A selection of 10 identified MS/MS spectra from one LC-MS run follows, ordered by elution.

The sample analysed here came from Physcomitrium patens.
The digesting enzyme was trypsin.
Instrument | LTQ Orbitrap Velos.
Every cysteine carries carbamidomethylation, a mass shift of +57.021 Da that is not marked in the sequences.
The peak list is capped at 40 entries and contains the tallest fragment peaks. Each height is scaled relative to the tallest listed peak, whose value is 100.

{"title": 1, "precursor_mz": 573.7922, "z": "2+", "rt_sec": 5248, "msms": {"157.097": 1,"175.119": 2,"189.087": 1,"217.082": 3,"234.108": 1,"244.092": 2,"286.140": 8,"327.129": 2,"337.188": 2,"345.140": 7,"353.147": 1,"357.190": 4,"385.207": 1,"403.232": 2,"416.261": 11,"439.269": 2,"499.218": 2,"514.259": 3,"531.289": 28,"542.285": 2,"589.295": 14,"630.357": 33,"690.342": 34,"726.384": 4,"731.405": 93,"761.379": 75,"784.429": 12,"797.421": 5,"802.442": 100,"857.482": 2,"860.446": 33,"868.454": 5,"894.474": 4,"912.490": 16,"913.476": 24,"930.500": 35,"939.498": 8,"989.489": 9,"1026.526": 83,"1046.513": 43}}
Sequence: TDQATVDQIR, 99%
Order not fixed by the main ion series: T1-D2, Q8-I9
Assigned peaks: 175.119 y1 | 189.087 a2 | 217.082 b2 | 244.092 int(DQ) | 327.129 b3-H2O | 345.140 b3 | 416.261 y3 | 499.218 b5-H2O | 514.259 y4-NH3 | 531.289 y4 | 630.357 y5 | 731.405 y6 | 784.429 y7-H2O | 802.442 y7 | 912.490 y8-H2O | 913.476 y8-NH3 | 930.500 y8
Further peaks fit a co-eluting peptide: VGEVATGEVER [z=2] - 157.097 b2 | 286.140 b3 | 385.207 b4 | 403.232 y3 | 589.295 y5 | 690.342 y6 | 761.379 y7 | 860.446 y8 | 989.489 y9 | 1046.513 y10

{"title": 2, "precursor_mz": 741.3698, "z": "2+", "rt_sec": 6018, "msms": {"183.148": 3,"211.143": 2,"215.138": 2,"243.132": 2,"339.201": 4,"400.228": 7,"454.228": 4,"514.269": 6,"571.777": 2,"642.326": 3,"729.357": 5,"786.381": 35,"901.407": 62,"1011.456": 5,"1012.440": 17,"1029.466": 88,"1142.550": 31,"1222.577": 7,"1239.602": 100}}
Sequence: LEPLQDGSQNPQR, 99%
Order not fixed by the main ion series: L1-E2, P11-R13
Assigned peaks: 183.148 int(PL-CO) | 211.143 int(PL) | 215.138 a2 | 243.132 b2 | 339.201 int(PLQ) | 400.228 y3 | 454.228 int(PLQD) | 514.269 y4 | 571.777 y10^2 | 642.326 y5 | 729.357 y6 | 786.381 y7 | 901.407 y8 | 1011.456 y9-H2O | 1012.440 y9-NH3 | 1029.466 y9 | 1142.550 y10 | 1222.577 y11-NH3 | 1239.602 y11

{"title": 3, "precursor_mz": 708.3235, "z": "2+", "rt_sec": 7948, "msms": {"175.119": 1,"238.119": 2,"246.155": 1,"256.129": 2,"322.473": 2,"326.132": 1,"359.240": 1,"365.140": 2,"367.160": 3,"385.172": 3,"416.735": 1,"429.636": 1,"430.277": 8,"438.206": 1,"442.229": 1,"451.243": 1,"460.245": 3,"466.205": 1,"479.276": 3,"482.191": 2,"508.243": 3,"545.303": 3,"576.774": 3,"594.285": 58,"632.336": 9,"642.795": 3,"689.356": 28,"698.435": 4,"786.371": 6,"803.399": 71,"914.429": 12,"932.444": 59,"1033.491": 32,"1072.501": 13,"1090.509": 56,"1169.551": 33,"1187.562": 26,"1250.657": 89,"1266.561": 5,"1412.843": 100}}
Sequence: [+42.0106]-ADPGTENGSDALAR, 99%
Order not fixed by the main ion series: A1-D2
Assigned peaks: 175.119 y1 | 238.119 int(PGT-H2O) | 246.155 y2 | 256.129 int(PGT) | 326.132 b3 | 359.240 y3 | 385.172 int(PGTE) | 430.277 y4 | 508.243 y10-H2O^2 | 545.303 y5 | 594.285 y12^2 | 632.336 y6 | 642.795 y13-H2O^2 | 689.356 y7 | 786.371 y8-NH3 | 803.399 y8 | 914.429 y9-H2O | 932.444 y9 | 1033.491 y10 | 1072.501 y11-H2O | 1090.509 y11 | 1169.551 y12-H2O | 1187.562 y12

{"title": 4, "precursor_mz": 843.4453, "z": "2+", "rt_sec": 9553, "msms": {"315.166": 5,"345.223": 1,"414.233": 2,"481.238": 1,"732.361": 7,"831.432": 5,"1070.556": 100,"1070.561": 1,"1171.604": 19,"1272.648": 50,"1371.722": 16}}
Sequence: NSLVTTPAAVGGASDVAR, 90%
Order not fixed by the main ion series: N1-L3, P7-A9, G11-D15, V16-R18
Assigned peaks: 315.166 b3 | 345.223 y3 | 414.233 b4 | 732.361 y8 | 831.432 y9 | 1070.561 y12 | 1171.604 y13 | 1272.648 y14 | 1371.722 y15

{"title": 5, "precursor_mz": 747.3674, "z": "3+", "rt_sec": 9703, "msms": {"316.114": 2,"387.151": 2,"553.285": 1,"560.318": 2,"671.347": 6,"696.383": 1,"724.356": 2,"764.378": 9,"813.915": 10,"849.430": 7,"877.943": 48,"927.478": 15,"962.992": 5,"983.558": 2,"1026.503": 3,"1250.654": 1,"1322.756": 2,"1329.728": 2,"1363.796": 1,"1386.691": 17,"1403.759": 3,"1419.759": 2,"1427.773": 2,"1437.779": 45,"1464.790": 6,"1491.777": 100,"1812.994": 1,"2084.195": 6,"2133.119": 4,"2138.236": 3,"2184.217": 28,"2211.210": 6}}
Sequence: ADEAVGAVADAAGVPRDDATVNR, 90%
Order not fixed by the main ion series: A1-E3, A9-D10, A11-D18, A19-R23
Assigned peaks: 316.114 b3 | 387.151 b4 | 560.318 y5 | 671.347 y13^2 | 764.378 y15^2 | 813.915 y16^2 | 849.430 y17^2 | 877.943 y18^2 | 927.478 y19^2 | 962.992 y20^2 | 1026.503 y9-NH3

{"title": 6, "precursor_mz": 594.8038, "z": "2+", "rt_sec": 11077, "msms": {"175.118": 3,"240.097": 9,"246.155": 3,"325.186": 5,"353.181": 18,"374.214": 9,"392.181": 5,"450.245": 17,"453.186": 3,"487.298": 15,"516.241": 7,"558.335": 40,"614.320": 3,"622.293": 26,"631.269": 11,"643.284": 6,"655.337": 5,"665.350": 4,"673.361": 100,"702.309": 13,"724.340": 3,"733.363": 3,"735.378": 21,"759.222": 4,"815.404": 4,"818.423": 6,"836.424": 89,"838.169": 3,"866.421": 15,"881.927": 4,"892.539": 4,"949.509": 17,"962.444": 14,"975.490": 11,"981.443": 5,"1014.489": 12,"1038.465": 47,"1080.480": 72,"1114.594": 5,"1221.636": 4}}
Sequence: [-17.0265]-QQLYDALQAR, 99%
Order not fixed by the main ion series: Q1-Q2
Assigned peaks: 175.118 y1 | 240.097 b2 | 246.155 y2 | 325.186 a3 | 353.181 b3 | 374.214 y3 | 392.181 int(LYD) | 487.298 y4 | 516.241 b4 | 558.335 y5 | 631.269 b5 | 673.361 y6 | 702.309 b6 | 836.424 y7 | 949.509 y8 | 1014.489 b9

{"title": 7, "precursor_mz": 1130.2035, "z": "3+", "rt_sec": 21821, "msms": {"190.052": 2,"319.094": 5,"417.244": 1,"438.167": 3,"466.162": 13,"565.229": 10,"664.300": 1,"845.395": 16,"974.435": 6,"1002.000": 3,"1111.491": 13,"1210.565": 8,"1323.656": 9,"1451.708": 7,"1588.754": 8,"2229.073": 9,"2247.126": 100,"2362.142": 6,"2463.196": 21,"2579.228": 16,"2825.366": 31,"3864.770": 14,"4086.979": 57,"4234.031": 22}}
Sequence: [+42.0106]-M[+15.9949]EFVVFDTDPFLTSLHQLVHEPESDLER, 99%
Order not fixed by the main ion series: F6-D7, P10-F11, L12-L15, P22-D25, L26-R28
Assigned peaks: 190.052 b1 | 319.094 b2 | 417.244 y3 | 438.167 a3 | 466.162 b3 | 565.229 b4 | 664.300 b5 | 845.395 y7 | 974.435 y8 | 1002.000 y17^2 | 1111.491 y9 | 1210.565 y10 | 1323.656 y11 | 1451.708 y12 | 1588.754 y13 | 2247.126 y19 | 2362.142 y20 | 2463.196 y21

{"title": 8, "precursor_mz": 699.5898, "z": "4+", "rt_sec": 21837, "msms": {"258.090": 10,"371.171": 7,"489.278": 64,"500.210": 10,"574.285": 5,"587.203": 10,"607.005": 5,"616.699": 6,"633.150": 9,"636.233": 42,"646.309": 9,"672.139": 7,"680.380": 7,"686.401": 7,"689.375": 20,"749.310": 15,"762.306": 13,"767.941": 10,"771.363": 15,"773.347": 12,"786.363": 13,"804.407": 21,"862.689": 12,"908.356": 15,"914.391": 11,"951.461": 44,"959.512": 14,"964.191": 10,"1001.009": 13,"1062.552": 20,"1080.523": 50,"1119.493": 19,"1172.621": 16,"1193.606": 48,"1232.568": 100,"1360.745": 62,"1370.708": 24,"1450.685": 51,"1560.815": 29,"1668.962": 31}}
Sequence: [-17.0265]-QVDYM[+15.9949]IQQNLIPCIEFDTVGAVSR, 90%
Order not fixed by the main ion series: Q1-M5, Q7-N9, P12-C13, E15-F16, D17-V19, G20-R24
Assigned peaks: 258.090 int(PC) | 371.171 int(IPC) | 489.278 y5 | 500.210 int(PCIE) | 636.233 b5 | 749.310 b6 | 762.306 int(PCIEFD) | 804.407 y8 | 951.461 y17-NH3^2 | 1080.523 y10 | 1119.493 b9 | 1193.606 y11 | 1232.568 b10 | 1450.685 y13

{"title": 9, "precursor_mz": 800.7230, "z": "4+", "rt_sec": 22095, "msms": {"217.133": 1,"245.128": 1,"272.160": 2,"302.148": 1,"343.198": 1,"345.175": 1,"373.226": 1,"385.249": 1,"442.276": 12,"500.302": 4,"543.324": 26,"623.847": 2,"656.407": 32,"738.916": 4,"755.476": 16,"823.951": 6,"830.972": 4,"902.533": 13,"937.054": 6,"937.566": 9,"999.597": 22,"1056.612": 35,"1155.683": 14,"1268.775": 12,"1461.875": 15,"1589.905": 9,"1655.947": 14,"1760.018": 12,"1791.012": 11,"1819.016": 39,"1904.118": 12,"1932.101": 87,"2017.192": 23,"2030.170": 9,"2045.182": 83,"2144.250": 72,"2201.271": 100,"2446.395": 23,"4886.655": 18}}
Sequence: TAVAPLLRGVEIGLAHGYLLVGPFVLTGPLR, 99%
Order not fixed by the main ion series: T1-V3, P5-A15, H16-G17, P23-F24, G28-R31
Assigned peaks: 217.133 int(PF-CO) | 245.128 int(PF) | 272.160 b3 | 302.148 int(GPF) | 343.198 b4 | 442.276 y4 | 500.302 y9^2 | 543.324 y5 | 656.407 y6 | 755.476 y7 | 999.597 y9 | 1056.612 y10 | 1155.683 y11 | 1268.775 y12 | 1461.875 b15 | 1655.947 b17 | 1791.012 a18 | 1819.016 b18 | 1904.118 a19 | 1932.101 b19 | 2017.192 a20 | 2045.182 b20 | 2144.250 b21 | 2201.271 b22

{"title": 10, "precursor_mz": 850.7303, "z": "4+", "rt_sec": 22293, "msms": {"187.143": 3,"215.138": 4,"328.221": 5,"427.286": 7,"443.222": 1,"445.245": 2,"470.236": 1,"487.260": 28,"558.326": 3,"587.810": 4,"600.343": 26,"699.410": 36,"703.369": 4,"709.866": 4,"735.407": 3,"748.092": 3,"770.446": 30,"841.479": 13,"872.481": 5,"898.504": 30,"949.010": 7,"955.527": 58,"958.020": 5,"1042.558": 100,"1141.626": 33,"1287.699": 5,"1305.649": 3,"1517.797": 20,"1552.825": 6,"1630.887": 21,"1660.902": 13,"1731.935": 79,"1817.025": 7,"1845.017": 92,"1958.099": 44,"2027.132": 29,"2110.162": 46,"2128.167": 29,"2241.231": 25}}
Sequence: TLIVMPLFHVHGLMAALLSTLVSGGAAVLPSAGR, 99%
Order not fixed by the main ion series: T1-L2, P6-A15, S19-L21, P30-R34
Assigned peaks: 187.143 a2 | 215.138 b2 | 328.221 b3 | 427.286 b4 | 470.236 y5-NH3 | 487.260 y5 | 558.326 b5 | 600.343 y6 | 699.410 y7 | 770.446 y8 | 841.479 y9 | 898.504 y10 | 955.527 y11 | 1042.558 y12 | 1141.626 y13 | 1660.902 b15 | 1731.935 b16 | 1817.025 a17 | 1845.017 b17 | 1958.099 b18 | 2027.132 b19-H2O | 2128.167 b20-H2O